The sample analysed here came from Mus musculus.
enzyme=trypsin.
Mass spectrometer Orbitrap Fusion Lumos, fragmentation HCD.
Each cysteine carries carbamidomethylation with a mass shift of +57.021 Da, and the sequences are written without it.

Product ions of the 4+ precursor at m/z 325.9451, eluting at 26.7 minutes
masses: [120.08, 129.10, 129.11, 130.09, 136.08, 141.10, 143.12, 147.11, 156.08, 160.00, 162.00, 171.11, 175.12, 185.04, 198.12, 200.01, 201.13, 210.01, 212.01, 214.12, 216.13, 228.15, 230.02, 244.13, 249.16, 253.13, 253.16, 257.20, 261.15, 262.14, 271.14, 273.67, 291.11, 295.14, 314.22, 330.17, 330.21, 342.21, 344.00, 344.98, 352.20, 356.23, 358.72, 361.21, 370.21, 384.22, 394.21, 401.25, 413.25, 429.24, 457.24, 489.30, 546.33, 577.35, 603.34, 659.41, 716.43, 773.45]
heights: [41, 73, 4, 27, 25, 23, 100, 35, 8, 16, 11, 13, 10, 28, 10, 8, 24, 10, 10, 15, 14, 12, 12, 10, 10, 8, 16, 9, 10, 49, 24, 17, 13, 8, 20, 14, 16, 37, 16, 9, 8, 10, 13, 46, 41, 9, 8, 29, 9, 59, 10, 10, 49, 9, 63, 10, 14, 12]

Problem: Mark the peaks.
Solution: 147.11: y1 +K | 262.14: y2 +D | 361.21: y3 +V | 603.34: y4 +K[GG] | 716.43: y5 +I | 358.72: y5^2 | 773.45: y6 +G | 216.13: b2 +SK | 429.24: b5 +GGV | 129.10: y1-H2O | 130.09: y1-NH3 | 244.13: y2-H2O | 198.12: b2-H2O | 401.25: a5 | 214.12: GGV internal | 342.21: KGGV internal | 413.25: GIK[GG] internal | 457.24: K[GG]VD internal

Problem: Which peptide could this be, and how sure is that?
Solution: SKGGVVGIK[GG]VDK, probability 0.99

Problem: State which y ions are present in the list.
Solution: y1, y2, y3, y4, y5 and y6.